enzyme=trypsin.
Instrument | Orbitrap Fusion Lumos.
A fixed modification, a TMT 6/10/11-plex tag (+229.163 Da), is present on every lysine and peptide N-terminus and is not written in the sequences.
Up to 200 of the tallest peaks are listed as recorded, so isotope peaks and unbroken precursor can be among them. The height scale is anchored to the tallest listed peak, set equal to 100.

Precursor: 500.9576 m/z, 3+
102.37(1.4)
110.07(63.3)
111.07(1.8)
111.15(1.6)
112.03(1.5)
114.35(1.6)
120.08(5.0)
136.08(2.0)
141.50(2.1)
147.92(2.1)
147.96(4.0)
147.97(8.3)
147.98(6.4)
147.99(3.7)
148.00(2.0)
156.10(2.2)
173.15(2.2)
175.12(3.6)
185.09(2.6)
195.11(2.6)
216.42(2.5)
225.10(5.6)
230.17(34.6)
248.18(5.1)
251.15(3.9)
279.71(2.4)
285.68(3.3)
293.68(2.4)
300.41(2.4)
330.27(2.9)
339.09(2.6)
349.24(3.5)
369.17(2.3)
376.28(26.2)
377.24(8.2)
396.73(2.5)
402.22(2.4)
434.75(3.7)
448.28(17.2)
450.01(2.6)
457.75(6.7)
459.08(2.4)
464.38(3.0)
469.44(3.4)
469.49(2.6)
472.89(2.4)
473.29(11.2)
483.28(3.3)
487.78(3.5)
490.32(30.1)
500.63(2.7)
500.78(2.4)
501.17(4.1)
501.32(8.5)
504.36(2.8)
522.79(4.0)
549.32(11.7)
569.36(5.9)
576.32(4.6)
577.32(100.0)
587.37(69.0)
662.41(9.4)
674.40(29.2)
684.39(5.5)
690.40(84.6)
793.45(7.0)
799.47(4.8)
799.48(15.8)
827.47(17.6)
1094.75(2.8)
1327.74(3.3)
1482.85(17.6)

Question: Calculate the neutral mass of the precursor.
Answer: Mass (neutral) 1499.851 Da, computed as (m/z − 1.00728) × 3.

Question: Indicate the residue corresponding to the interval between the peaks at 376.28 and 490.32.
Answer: The difference is 114.04, which corresponds to asparagine (N), residue mass 114.04.

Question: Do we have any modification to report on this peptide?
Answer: Nope.

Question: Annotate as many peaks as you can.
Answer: y1 +K = 376.28, y2 +N = 490.32, y3 +P = 587.37, y4 +S = 674.40, b1 +F = 377.24, b2 +A = 448.28, b3 +E = 577.32, b4 +L = 690.40, b5 +H = 827.47, b6^2+ +S = 457.75, y2-17 = 473.29, y3-18 = 569.36, y3-17^2+ = 285.68, y5-18 = 793.45, a1 = 349.24, a3 = 549.32, a4 = 662.41, a5 = 799.47, int SP = 185.09, int HS = 225.10, int LH = 251.15, H immonium = 110.07, F immonium = 120.08, cleaved tag = 230.17, H immonium isotope = 111.07

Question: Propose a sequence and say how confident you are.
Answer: FAELHSPNK
Confidence in the match: confident
Other candidates: none found

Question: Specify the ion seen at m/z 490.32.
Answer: The signal at m/z 490.32 is annotated y2: the last 2 residues (NK), charge 1+.